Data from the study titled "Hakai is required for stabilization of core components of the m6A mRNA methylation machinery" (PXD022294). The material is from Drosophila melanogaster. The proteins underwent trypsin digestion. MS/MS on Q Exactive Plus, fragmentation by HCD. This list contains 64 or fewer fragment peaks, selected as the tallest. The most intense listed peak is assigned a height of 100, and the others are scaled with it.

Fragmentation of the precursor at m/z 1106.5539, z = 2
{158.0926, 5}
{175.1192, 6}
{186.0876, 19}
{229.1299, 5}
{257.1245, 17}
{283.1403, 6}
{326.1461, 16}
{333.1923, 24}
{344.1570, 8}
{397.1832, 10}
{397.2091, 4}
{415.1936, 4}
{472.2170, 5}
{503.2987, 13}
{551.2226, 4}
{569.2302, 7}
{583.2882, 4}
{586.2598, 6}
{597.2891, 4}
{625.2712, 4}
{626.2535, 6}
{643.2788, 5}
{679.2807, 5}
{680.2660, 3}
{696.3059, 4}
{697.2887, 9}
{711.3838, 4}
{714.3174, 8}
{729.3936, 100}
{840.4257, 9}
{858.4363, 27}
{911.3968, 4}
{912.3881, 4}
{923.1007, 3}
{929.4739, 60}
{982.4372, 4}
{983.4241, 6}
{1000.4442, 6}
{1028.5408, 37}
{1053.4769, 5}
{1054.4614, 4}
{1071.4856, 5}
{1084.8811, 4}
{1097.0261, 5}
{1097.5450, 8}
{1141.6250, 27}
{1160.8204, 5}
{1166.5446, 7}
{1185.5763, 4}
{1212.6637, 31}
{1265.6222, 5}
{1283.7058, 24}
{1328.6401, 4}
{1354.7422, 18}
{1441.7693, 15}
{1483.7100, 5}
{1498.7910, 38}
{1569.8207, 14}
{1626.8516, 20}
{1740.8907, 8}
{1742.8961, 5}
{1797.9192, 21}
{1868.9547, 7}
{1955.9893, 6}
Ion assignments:
333.1923: y2
503.2987: y4
729.3936: y6
858.4363: y7
929.4739: y8
1028.5408: y9
1141.6250: y10
1212.6637: y11
1283.7058: y12
1354.7422: y13
1441.7693: y14
1498.7910: y15
1569.8207: y16
1626.8516: y17
1740.8907: y18
1797.9192: y19
1868.9547: y20
1955.9893: y21
186.0876: b2
257.1245: b3
344.1570: b4
415.1936: b5
472.2170: b6
586.2598: b7
643.2788: b8
714.3174: b9
1000.4442: b13
1071.4856: b14
1483.7100: b18
711.3838: y6-H2O
840.4257: y7-H2O
326.1461: b4-H2O
397.1832: b5-H2O
569.2302: b7-NH3
625.2712: b8-H2O
626.2535: b8-NH3
696.3059: b9-H2O
697.2887: b9-NH3
911.3968: b12-H2O
912.3881: b12-NH3
982.4372: b13-H2O
983.4241: b13-NH3
1053.4769: b14-H2O
1054.4614: b14-NH3
1265.6222: b16-H2O
158.0926: a2
229.1299: a3
1097.5450: parent-H2O(2+)
397.2091: VAEP internal
583.2882: PEGIW internal
Putative IDs: {"NAASAGNGAGSAAALVAEPEGIWK": "99%"}
Mods: none | Elemental formula: C95H150N28O33 | Error: +0.6 ppm | Intensity explained: 91% | Bond coverage: 19 of 23 | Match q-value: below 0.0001 | Order not fixed by the main ion series: N1-A2, P19-E20, G21-I22, W23-K24